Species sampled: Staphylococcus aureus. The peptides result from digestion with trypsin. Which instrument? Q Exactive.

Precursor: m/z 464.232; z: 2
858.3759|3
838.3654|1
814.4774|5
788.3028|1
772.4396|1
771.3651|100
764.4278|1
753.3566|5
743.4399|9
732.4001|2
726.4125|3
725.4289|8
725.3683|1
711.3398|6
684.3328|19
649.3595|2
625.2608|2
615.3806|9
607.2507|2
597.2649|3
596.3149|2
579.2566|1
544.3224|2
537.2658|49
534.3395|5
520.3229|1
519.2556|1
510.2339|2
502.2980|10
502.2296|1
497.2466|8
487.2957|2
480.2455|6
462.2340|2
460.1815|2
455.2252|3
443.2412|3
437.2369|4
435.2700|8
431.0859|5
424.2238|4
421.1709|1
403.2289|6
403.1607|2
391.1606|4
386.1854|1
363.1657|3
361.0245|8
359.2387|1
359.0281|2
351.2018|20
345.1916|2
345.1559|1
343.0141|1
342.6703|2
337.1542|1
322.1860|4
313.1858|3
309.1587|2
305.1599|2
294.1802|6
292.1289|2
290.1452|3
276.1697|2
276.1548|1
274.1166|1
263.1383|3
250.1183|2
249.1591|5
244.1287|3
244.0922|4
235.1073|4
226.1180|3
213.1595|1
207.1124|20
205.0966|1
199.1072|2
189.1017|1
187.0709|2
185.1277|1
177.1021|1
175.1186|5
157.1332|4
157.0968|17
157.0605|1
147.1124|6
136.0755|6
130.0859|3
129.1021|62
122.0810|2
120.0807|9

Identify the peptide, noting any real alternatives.
GVSFGEGFK, 99%

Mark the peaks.
Imm-F at 120.08, a2 at 129.10, y1-NH3 at 130.09, y1 at 147.11, b2 at 157.10, internal FG-CO at 177.10, internal GE at 187.07, internal FG at 205.10, internal SF-CO at 207.11, b3-H2O at 226.12, internal SF at 235.11, internal GEG at 244.09, b3 at 244.13, internal SFG-H2O at 274.12, y2-H2O at 276.17, internal SFG at 292.13, y2 at 294.18, y6^2 at 342.67, y3 at 351.20, y7^2 at 386.19, internal FGEG at 391.16, internal SFGE at 421.17, prec-H2O^2 at 455.23, y4-H2O at 462.23, y4 at 480.25, y5-H2O at 519.26, y5 at 537.27, y6 at 684.33, y7-H2O at 753.36, y7 at 771.37
Likely interfering peptide: LAQLVIDR (2+), giving y1 at 175.12, b2 at 185.13, y2 at 290.15, b3 at 313.19, y3 at 403.23, y4 at 502.30, y5 at 615.38, y6 at 743.44, y7 at 814.48